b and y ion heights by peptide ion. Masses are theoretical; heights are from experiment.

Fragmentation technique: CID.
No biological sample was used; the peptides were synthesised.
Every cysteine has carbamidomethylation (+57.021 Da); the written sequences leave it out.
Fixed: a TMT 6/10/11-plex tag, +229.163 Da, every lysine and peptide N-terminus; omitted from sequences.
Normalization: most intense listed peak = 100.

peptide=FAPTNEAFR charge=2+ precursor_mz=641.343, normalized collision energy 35
322.187(3) y2+; 377.239(63) b1+
393.224(46) y3+; 448.276(72) b2+
522.267(5) y4+; 545.328(2) b3+
636.310(2) y5+; 646.376(9) b4+
737.358(4) y6+; 760.419(18) b5+
834.410(100) y7+; 889.462(58) b6+
905.448(73) y8+; 960.499(44) b7+
1107.567(27) b8+

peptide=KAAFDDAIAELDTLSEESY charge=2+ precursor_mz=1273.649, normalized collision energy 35
587.428(14) b1+; 614.230(2) y5+
658.465(10) b2+; 681.395(26) b9++
727.314(2) y6+; 729.502(9) b3+
745.916(53) b10++; 802.458(32) b11++
828.362(4) y7+; 859.972(73) b12++
876.571(11) b4+; 910.496(29) b13++
943.389(2) y8+; 967.038(26) b14++
991.598(70) b5+; 1010.554(22) b15++
1056.473(6) y9+; 1075.075(12) b16++
1106.625(100) b6+; 1139.596(84) b17++
1177.662(40) b7+; 1183.112(43) b18++
1185.516(2) y10+; 1256.553(1) y11+
1290.746(51) b8+; 1361.783(34) b9+
1440.674(3) y13+; 1490.826(42) b10+
1603.910(24) b11+; 1718.937(27) b12+
1819.984(6) b13+; 1933.068(6) b14+

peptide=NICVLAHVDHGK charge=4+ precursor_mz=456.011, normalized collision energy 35
285.682(10) y3++; 307.842(17) y6+++
331.521(12) y7+++; 343.195(6) y4++
344.213(30) b1+; 369.215(38) y8+++
376.276(7) y1+; 392.729(13) y5++
402.238(8) y9+++; 433.297(35) y2+
461.259(18) y6++; 463.582(9) b10+++
482.589(5) b11+++; 493.276(1) y11+++
496.777(85) y7++; 519.292(6) b7++
553.319(100) y8++; 568.826(5) b8++
570.356(12) y3+; 602.854(71) y9++
617.328(36) b3+; 626.339(27) b9++
682.869(8) y10++; 685.383(12) y4+
716.396(44) b4+; 784.451(3) y5+
829.480(4) b5+; 900.517(3) b6+